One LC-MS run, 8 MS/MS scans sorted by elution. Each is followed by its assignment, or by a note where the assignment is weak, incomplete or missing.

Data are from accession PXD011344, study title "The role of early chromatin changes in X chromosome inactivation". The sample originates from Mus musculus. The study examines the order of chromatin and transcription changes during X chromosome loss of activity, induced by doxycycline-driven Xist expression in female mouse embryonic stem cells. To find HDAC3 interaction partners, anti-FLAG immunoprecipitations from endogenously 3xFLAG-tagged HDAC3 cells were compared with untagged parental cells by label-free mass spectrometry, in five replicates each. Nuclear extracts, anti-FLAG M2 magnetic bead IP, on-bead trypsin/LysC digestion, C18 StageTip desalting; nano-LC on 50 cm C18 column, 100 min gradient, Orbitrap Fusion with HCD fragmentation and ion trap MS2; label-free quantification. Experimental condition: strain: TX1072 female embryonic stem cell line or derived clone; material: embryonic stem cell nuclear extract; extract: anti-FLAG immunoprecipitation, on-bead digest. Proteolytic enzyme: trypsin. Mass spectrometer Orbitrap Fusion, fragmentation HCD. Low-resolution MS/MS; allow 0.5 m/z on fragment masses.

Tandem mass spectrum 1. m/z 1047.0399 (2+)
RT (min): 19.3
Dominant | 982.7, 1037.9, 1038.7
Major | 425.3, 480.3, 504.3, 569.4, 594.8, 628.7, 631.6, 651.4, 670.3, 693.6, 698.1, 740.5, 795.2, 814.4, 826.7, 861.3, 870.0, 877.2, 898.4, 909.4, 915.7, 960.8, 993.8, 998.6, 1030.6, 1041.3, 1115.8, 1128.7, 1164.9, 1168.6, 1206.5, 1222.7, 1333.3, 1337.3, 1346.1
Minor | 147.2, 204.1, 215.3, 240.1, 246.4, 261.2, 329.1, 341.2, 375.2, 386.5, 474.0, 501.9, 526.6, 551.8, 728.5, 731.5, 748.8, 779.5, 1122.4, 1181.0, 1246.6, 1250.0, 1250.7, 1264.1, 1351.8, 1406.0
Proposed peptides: no reliable match

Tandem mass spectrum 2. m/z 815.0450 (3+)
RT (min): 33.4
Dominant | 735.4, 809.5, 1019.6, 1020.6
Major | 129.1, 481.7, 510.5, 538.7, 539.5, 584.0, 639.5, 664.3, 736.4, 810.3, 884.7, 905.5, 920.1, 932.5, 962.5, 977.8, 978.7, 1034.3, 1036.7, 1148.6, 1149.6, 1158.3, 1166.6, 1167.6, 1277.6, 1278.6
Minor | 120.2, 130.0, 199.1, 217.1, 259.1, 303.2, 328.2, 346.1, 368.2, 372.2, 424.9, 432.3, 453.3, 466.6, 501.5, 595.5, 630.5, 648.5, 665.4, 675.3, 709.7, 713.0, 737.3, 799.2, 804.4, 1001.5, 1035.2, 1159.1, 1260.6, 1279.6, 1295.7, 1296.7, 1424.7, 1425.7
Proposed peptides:
1. KGWSESEQSEEFGGGIATMERK	secure
Molecular formula: C103H159N29O38S
Share of listed intensity explained: 70%
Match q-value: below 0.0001
Source protein: LIM domain and actin-binding protein 1 (Lima1, Q9ERG0)
Residues whose order the peaks leave open: G2-W3, S4-S6, S9-E10, T18-M19, R21-K22
Annotation: [(120.2, "immonium F"), (129.1, "y1-H2O"), (303.2, "y2"), (368.2, "y6^2"), (372.2, "b3"), (424.9, "y7^2"), (432.3, "y3"), (453.3, "y8^2"), (466.6, "b8^2"), (481.7, "y9^2"), (510.5, "b9^2 or y10^2"), (584.0, "y11^2"), (630.5, "b11-H2O^2"), (639.5, "b11^2 or y12-H2O^2"), (648.5, "y12^2"), (664.3, "y5"), (665.4, "y5 M+1"), (675.3, "b6"), (713.0, "b12^2 or y13^2"), (735.4, "y6"), (736.4, "y6 M+1"), (804.4, "b7"), (809.5, "prec-H2O^3"), (905.5, "y8"), (932.5, "b8"), (962.5, "y9"), (1001.5, "b9-H2O"), (1019.6, "y10"), (1020.6, "y10 M+1"), (1036.7, "y19^2"), (1148.6, "b10 or y11-H2O"), (1158.3, "y21^2"), (1166.6, "y11"), (1167.6, "y11 M+1"), (1260.6, "b11-NH3"), (1277.6, "b11"), (1278.6, "b11 M+1"), (1295.7, "y12"), (1296.7, "y12 M+1")]

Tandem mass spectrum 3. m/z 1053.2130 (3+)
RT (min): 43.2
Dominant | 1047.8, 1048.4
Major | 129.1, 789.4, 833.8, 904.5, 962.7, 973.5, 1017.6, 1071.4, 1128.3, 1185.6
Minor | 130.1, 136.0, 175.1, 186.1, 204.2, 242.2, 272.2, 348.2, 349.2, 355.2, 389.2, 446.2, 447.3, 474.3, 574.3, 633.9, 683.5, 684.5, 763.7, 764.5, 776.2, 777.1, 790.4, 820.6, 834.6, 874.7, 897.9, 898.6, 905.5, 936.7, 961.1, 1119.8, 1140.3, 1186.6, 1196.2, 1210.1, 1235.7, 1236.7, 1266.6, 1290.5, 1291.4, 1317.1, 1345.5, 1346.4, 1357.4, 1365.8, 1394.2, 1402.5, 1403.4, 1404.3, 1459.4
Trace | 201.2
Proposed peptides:
1. IKINGLENRVEVGKDQEFAIDTNGAGGQGK	secure
Molecular formula: C134H221N41O47
Share of listed intensity explained: 42%
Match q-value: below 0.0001
Source protein: Filamin-B (Flnb, Q80X90)
Residues whose order the peaks leave open: I1-K2, L6-E11, G13-K14, E17-A19, T22-N23, G24-A25, G27-Q28, G29-K30
Annotation: [(129.1, "y1-H2O"), (204.2, "y2"), (242.2, "b2"), (355.2, "b3"), (389.2, "y4"), (446.2, "y5"), (574.3, "y7"), (633.9, "b11^2"), (683.5, "b12^2"), (776.2, "b14^2"), (789.4, "y9"), (790.4, "y9 M+1"), (833.8, "b15^2"), (897.9, "b16^2"), (904.5, "y10"), (905.5, "y10 M+1"), (1017.6, "y11"), (1071.4, "b19^2"), (1185.6, "b21^2"), (1235.7, "y13 or b22^2"), (1266.6, "b11"), (1317.1, "y25^2"), (1345.5, "y26^2"), (1365.8, "b12"), (1402.5, "y27^2")]

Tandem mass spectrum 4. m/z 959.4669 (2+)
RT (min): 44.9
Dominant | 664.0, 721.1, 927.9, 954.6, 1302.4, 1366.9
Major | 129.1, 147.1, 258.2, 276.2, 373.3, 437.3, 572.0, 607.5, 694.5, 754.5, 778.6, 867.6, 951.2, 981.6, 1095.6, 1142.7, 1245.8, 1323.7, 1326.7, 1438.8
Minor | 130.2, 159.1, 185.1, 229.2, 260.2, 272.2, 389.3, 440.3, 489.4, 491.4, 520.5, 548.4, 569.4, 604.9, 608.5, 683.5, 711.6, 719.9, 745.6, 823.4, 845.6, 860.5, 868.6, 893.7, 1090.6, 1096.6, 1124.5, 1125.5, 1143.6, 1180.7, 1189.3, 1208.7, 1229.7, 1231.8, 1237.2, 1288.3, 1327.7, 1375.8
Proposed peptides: not identified

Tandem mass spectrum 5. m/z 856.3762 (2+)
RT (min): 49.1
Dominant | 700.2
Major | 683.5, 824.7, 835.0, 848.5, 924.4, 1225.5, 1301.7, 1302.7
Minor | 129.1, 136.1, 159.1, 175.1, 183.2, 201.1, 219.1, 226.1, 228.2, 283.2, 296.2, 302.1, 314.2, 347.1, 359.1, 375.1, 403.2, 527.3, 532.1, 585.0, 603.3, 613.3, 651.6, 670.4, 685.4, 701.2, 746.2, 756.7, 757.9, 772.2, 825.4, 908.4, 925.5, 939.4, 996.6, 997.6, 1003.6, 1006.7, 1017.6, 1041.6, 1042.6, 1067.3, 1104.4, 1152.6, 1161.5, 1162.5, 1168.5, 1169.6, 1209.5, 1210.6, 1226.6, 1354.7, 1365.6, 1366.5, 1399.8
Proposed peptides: unassigned

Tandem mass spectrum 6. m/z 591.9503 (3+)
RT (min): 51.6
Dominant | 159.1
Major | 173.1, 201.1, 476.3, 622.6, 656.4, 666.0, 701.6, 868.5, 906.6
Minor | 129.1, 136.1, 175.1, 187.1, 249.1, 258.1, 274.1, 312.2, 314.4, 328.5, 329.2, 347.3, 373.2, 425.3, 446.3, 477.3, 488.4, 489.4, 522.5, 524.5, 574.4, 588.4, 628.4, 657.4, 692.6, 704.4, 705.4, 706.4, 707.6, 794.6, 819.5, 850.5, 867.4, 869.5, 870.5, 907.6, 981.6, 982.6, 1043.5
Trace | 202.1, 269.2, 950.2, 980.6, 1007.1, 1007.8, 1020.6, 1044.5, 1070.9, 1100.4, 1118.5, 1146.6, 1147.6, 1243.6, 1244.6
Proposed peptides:
1. DAWASPCHSYPLVATR	secure
Molecular formula: C79H116N22O23S
Share of listed intensity explained: 63%
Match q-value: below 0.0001
Source protein: Beta-2-syntrophin (Sntb2, Q61235)
Residues whose order the peaks leave open: D1-A2, P11-L12, A14-T15
Annotation: [(136.1, "immonium Y"), (159.1, "immonium W"), (175.1, "y1"), (187.1, "b2"), (258.1, "y2-H2O"), (347.3, "y3"), (373.2, "b3"), (446.3, "y4"), (522.5, "y9^2"), (622.6, "y11^2"), (628.4, "b6"), (656.4, "y6"), (657.4, "y6 M+1"), (666.0, "y12^2"), (692.6, "y13-H2O^2"), (701.6, "y13^2"), (705.4, "b13-H2O^2"), (794.6, "y14^2"), (819.5, "y7"), (868.5, "b8"), (869.5, "b8 M+1"), (906.6, "y8"), (907.6, "y8 M+1"), (1043.5, "y9"), (1044.5, "y9 M+1"), (1118.5, "b10"), (1146.6, "y10"), (1147.6, "y10 M+1"), (1243.6, "y11"), (1244.6, "y11 M+1")]

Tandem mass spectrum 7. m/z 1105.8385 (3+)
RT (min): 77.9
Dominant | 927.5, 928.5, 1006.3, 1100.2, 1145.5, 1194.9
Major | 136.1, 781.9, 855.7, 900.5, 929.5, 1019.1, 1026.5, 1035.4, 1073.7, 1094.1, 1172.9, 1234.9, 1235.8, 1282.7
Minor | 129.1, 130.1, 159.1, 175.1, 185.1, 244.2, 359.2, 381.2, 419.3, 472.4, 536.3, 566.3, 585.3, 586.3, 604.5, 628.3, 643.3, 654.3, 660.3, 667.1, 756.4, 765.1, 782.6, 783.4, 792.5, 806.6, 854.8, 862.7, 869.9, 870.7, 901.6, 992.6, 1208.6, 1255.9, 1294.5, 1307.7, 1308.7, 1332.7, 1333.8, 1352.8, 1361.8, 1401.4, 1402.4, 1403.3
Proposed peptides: unknown

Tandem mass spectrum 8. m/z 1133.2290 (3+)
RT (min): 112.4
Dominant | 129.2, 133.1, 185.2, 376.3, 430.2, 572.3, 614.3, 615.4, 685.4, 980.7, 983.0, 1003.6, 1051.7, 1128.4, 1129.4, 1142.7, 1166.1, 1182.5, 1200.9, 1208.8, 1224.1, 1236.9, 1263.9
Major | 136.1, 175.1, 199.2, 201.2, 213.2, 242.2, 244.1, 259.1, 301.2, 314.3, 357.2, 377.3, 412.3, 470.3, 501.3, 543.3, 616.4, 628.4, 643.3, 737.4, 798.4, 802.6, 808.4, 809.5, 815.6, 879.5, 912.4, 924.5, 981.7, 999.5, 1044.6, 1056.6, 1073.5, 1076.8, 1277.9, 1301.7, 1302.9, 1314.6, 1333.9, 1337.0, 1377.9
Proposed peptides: unassigned